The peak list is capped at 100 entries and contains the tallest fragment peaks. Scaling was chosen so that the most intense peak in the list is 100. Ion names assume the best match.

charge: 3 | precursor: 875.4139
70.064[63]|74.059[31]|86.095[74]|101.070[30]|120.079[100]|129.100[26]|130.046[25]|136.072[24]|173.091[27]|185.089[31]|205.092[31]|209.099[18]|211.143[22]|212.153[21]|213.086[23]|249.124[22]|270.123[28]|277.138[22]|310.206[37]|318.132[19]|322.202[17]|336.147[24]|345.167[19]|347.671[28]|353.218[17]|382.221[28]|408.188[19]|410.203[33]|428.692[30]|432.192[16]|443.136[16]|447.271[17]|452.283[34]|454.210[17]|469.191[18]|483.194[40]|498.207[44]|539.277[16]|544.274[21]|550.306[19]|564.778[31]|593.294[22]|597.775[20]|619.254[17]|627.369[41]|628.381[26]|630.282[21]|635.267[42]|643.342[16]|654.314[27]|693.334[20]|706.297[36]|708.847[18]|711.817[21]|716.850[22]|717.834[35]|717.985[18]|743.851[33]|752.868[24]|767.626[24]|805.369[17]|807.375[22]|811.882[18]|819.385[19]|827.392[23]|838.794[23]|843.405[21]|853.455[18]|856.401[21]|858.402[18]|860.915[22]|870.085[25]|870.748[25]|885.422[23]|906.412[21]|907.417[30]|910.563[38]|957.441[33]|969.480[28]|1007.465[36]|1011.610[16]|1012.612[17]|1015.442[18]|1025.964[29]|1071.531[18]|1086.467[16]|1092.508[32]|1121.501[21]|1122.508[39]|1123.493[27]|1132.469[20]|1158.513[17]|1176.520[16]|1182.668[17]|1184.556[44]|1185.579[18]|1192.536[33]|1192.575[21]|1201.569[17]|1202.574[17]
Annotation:
mz,ion
70.064,Imm-P
74.059,Imm-T
86.095,Imm-L/I
120.079,Imm-F
136.072,Imm-Y
211.143,b2
310.206,b3
318.132,y4^2+
410.203,y6^2+
498.207,y3
635.267,y4
693.334,b6
706.297,y5
711.817,y12-H2O^2+
716.850,b13^2+
805.369,y21^3+
819.385,y6
856.401,b7
906.412,y7
957.441,y17-H2O^2+
969.480,b8
1007.465,y8
1015.442,y18-NH3^2+
1092.508,y19^2+
1121.501,y9
1184.556,b11
1192.536,y10
Potential peptides:
* PIVMHDYLTGGFTANTSLAHYC(cam)R | very high, 99%
Molecular formula: C116H174N32O34S2 | Precursor mass error: -4.3 ppm | Backbone bonds with an ion: 15 of 22 | Measured neutral mass: 2623.220 Da

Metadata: The proteins were cleaved with trypsin. Instrument used: 6540 Q-TOF LC/MS.